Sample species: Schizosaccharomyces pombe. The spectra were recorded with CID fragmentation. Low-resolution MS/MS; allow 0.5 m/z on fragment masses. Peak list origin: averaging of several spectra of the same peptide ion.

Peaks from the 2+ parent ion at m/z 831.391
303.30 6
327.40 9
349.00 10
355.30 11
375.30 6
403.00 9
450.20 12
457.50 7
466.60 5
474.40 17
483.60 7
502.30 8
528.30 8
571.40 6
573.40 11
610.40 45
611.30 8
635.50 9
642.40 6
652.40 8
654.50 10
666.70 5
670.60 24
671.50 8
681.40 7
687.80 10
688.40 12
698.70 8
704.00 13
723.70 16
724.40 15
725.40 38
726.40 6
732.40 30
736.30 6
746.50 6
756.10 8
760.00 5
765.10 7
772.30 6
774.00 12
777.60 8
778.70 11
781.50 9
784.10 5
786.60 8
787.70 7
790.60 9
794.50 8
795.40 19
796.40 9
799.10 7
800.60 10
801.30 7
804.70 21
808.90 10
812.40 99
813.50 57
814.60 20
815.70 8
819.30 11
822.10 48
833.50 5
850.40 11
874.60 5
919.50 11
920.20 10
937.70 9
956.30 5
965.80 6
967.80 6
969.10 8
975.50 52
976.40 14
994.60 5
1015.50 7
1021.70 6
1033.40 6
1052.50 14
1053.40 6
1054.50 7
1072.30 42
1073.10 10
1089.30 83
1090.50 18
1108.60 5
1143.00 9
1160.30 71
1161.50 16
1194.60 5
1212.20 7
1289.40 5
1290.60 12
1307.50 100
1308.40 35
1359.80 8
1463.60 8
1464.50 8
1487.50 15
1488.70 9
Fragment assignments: {"y2 +QR": 303.30, "y3 +F": 450.20, "y4 +C(+57.02)": 610.40, "y5 +D": 725.40, "y6 +S": 812.40, "y7 +Y": 975.50, "y8 +N": 1089.30, "y9 +A": 1160.30, "y10 +F": 1307.50, "y10++": 654.50, "y11++ +V": 704.00, "y12 +G": 1463.60, "y12++": 732.40, "b4": 355.30, "b5 +F": 502.30, "b6 +A": 573.40, "b8 +NY": 850.40, "b10 +SD": 1052.50, "b13 +C(+57.02)FQ": 1487.50, "y6-NH3": 795.40, "y10-H2O": 1289.40, "y10-NH3": 1290.60, "b8-NH3": 833.50, "b9-H2O": 919.50, "b11-H2O": 1194.60, "a5": 474.40, "precursor-H2O++": 822.10, "y4 isotope": 611.30, "y5 isotope": 726.40, "y6-NH3 isotope": 796.40, "y6 isotope": 813.50, "y7 isotope": 976.40, "b10 isotope": 1053.40, "y8 isotope": 1090.50, "y9 isotope": 1161.50, "y10 isotope": 1308.40, "y12 isotope": 1464.50, "b13 isotope": 1488.70}
Call: VVGVFANYSDC(+57.02)FQR
Conf.: 99%
Runners-up: none
Mods: carbamidomethylation on C11 | Calculated mass: 1660.7668 Da | Matched intensity: 62% | Bonds covered: 12 of 13 | From protein: Probable nucleolar pre-ribosomal-associated protein 2 (urb2, Q09804) | Order not fixed by the main ion series: none